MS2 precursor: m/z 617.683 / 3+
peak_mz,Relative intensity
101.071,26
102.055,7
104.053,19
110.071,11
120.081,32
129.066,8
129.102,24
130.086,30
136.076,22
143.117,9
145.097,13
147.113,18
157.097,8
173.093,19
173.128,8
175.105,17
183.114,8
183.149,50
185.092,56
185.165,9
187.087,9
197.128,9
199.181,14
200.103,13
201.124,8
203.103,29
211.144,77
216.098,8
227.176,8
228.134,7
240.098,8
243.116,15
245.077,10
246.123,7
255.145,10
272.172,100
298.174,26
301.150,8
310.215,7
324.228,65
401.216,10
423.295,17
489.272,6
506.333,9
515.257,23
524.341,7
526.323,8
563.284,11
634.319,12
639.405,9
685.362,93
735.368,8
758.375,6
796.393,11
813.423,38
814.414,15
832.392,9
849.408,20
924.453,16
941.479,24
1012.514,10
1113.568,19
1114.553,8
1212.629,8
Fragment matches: 272.172 -> y2; 401.216 -> y3; 515.257 -> y4; 685.362 -> y6; 813.423 -> y7; 941.479 -> y8; 1012.514 -> y9; 1113.568 -> y10; 1212.629 -> y11; 203.103 -> b2; 526.323 -> b5; 639.405 -> b6; 255.145 -> y2-17; 796.393 -> y7-17; 924.453 -> y8-17; 185.092 -> b2-18; 298.174 -> b3-18; 175.105 -> a2; 145.097 -> TA-28 internal; 173.093 -> TA internal; 173.128 -> VT-28 internal; 183.114 -> VT-18 internal; 183.149 -> LP-28 internal; 199.181 -> LL-28 internal; 200.103 -> AQ internal; 201.124 -> VT internal; 211.144 -> LP internal; 227.176 -> LL internal; 228.134 -> LN internal; 301.150 -> TAQ internal; 324.228 -> LPL internal; 423.295 -> PLLV internal; 524.341 -> PLLVT internal; 101.071 -> immonium Q; 102.055 -> immonium E
Top hit: TTLPLLVTAQQGLNEPR [firm]
Chemical formula: C81H139N23O26; Matched intensity: 70%; Cleavages seen: 11 of 16; Protein's organism: Bacillus subtilis

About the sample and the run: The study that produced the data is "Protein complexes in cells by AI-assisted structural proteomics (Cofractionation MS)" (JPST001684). Source species: Bacillus subtilis subsp. subtilis str. 168. Sample details: strain: 168. Digestion protease: trypsin. The peptides were measured on Q Exactive.